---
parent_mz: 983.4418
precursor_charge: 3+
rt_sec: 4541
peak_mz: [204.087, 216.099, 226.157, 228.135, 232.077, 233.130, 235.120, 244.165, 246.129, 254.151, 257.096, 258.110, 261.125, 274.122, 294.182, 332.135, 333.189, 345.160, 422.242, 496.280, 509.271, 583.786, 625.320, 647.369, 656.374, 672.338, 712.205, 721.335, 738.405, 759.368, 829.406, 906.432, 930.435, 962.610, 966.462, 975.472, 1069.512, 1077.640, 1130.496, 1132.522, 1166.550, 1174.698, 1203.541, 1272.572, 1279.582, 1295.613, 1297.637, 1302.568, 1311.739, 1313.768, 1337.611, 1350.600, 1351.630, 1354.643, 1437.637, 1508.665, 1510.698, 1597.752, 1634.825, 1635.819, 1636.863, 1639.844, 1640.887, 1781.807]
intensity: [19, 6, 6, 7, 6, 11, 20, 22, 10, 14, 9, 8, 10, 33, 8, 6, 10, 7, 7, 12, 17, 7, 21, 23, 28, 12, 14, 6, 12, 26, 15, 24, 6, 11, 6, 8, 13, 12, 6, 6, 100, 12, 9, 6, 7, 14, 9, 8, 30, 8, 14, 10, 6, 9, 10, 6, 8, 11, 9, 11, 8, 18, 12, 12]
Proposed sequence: LC(cam)AGTGENK(me3)C(cam)AFSSQEPYFSYSGAFK
Probability: 0.80
Not ruled out: none
Matched peaks: y10 at 1166.550; b2 at 274.122; y7 at 759.368; y8 at 906.432; y5 at 509.271; y11 at 1295.613; y9 at 1069.512; y6 at 672.338; a2 at 246.129; y23++ at 1302.568; y2 at 294.182; y13 at 1510.698; y10++ at 583.786; y4 at 422.242; b3 at 345.160; b20-NH3++ at 1130.496; b12 at 1351.630; int. GTG at 216.099; b14-NH3 at 1508.665

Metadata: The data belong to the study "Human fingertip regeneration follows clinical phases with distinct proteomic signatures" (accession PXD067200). The sample is from Homo sapiens. Human fingertip amputations were treated with a silicone finger cap with a reservoir from which wound fluid was collected at regular intervals during regeneration. Wound fluid proteomes were profiled by gel-based LC-MS/MS to characterize four clinically defined regeneration phases (coagulation, hypergranulation, proliferation, epithelialization). Each wound fluid sample was separated on a gel and cut into several regions that were measured separately. Sample details: material: wound fluid; clinical group: fingertip amputation wound; treatment: silicone finger cap. Digestion enzyme: trypsin. Analysis was carried out on Q Exactive HF.